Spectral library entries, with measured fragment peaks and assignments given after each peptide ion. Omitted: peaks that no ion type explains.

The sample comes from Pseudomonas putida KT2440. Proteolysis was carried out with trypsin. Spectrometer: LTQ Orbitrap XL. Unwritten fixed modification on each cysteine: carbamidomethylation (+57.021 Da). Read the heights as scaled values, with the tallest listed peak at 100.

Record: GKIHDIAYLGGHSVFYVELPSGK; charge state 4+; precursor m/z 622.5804
(204.134,7) y2;(291.165,13) y3;(370.208,7) y4-H2O;(388.218,100) y4;(501.303,19) y5
(551.297,5) b5;(612.333,6) y6-H2O;(630.345,38) y6;(666.343,6) b13-H2O++;(675.352,10) b13++
(715.874,16) b14-H2O++;(724.881,14) b14++;(729.419,16) y7;(735.417,13) b7;(798.418,38) b15++
(879.945,17) b16++;(880.450,24) b16++ 13C;(892.469,2) y8;(898.478,5) b8
How sure: confident

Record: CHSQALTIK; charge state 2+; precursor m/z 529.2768
(84.081,27) immonium K-NH3;(86.097,100) immonium L/I;(110.072,10) immonium H;(129.102,48) y1-H2O;(130.086,30) y1-NH3
(147.113,74) y1;(260.197,22) y2;(270.102,5) a2;(298.097,95) b2;(361.244,10) y3
(440.255,10) y8-H2O++;(449.261,28) y8++;(520.274,41) parent-H2O++;(584.228,5) b5;(697.301,5) b6
(760.455,63) y7;(780.345,19) b7-H2O
How sure: confident